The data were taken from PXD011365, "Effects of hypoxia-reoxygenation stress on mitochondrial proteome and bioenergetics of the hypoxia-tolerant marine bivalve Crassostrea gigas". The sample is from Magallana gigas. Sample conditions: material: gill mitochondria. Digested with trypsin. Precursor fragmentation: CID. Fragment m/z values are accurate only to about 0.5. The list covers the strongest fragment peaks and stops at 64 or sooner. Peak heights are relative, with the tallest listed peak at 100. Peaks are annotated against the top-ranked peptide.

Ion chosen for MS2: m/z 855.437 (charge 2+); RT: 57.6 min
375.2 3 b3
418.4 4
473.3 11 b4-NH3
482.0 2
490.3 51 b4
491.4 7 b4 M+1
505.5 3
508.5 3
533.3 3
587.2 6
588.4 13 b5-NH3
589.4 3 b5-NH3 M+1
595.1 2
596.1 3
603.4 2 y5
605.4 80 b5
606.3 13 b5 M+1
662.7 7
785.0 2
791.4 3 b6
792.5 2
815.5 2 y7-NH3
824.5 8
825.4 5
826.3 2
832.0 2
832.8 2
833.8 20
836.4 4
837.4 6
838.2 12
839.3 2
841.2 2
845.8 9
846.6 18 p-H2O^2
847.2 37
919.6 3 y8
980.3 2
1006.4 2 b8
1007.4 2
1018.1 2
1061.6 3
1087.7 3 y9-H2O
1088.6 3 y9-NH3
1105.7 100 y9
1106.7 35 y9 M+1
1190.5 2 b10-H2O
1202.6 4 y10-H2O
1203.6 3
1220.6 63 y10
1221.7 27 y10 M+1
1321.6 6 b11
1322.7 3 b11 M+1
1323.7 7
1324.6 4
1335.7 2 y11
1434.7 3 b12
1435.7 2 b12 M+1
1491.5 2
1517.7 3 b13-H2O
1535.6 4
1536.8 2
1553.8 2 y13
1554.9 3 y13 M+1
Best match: RAFDDWSQTTILTR (0.99)
Modifications: none | Molecular formula: C75H116N22O24 | Monoisotopic mass: 1708.8533 Da | Share of listed intensity explained: 72% | Backbone bonds with an ion: 9 of 13 | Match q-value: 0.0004 | Residues the ladder does not order: A2-F3, S7-Q8, T10-I11, T13-R14